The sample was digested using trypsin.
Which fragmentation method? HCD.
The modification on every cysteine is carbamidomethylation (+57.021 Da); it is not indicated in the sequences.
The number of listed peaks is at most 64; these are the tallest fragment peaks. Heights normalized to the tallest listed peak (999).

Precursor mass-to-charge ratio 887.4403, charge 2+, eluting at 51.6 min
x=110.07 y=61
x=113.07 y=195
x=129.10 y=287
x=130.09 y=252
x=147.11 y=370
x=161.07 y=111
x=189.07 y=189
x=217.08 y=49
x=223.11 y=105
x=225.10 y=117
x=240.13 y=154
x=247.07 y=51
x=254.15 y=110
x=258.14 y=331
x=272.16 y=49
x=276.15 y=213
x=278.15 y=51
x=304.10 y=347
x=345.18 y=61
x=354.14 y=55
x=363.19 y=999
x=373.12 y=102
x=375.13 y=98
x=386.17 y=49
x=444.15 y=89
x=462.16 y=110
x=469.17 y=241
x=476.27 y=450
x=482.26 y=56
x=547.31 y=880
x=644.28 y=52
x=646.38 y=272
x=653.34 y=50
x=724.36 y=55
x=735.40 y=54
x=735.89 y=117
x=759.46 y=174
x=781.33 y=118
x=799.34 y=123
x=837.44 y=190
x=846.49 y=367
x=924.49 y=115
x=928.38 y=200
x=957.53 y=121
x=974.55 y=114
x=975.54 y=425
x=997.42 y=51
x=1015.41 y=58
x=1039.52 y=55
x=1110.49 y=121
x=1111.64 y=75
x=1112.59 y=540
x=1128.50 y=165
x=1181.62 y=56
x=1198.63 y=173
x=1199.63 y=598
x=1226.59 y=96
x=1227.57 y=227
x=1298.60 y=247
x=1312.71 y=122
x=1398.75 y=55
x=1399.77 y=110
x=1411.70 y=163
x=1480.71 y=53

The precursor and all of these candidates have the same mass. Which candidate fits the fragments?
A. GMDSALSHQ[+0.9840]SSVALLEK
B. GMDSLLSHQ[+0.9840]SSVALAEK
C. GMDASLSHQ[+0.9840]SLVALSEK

Option C, GMDASLSHQ[+0.9840]SLVALSEK. Counting the matched b and y ions gives 15 for A, 5 for B and 23 for C.

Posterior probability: 99%
Matched peaks: immonium H 110.07 | y1-H2O 129.10 | y1-NH3 130.09 | y1 147.11 | a2 161.07 | b2 189.07 | internal Q[+0.9840]S 217.08 | internal SH 225.10 | internal MD 247.07 | internal ASL-H2O 254.15 | y2-H2O 258.14 | internal ASL 272.16 | y2 276.15 | b3 304.10 | y3-H2O 345.18 | internal SHQ[+0.9840] 354.14 | y3 363.19 | b4 375.13 | b5-H2O 444.15 | b5 462.16 | y4 476.27 | y5 547.31 | y6 646.38 | y14²⁺ 735.89 | y7 759.46 | b8-H2O 781.33 | b8 799.34 | y8 846.49 | b9 928.38 | y9-H2O 957.53 | y9 975.54 | b10 1015.41 | b11-H2O 1110.49 | y10 1112.59 | b11 1128.50 | y11-H2O 1181.62 | y11 1199.63 | b12 1227.57 | b13 1298.60 | y12 1312.71 | b15-H2O 1480.71